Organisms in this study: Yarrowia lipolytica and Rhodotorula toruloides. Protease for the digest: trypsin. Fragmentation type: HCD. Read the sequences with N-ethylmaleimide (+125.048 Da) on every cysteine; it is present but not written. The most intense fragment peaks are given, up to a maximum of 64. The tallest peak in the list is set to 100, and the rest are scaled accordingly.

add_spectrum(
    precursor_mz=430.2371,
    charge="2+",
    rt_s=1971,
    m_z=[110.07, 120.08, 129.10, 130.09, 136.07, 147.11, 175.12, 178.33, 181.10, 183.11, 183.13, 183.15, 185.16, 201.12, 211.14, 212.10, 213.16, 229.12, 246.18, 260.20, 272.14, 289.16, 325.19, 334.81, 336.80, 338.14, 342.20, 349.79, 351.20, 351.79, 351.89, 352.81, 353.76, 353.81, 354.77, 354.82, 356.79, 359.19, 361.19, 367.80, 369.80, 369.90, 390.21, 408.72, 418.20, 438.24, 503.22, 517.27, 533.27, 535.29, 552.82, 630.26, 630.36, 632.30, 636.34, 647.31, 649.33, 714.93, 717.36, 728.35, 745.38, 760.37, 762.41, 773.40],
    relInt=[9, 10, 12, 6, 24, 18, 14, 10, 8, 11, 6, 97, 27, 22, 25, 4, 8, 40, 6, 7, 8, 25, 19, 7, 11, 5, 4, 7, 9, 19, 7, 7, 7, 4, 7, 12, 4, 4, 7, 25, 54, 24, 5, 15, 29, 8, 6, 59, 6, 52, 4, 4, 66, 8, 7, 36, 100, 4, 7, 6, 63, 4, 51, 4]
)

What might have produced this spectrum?
PINPSGFK
Probability: 0.95
Alternatives: none

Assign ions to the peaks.
* 147.11 = y1
* 351.20 = y3
* 438.24 = y4
* 535.29 = y5
* 649.33 = y6
* 762.41 = y7
* 211.14 = b2
* 325.19 = b3
* 129.10 = y1-H2O
* 130.09 = y1-NH3
* 517.27 = y5-H2O
* 632.30 = y6-NH3
* 745.38 = y7-NH3
* 183.15 = a2
* 212.10 = int. NP
* 120.08 = imm(F)

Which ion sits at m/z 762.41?
m/z 762.41 is y7: the last 7 residues (INPSGFK), charge 1+.

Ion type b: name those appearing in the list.
b2 and b3.

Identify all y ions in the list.
y1, y3, y4, y5, y6 and y7.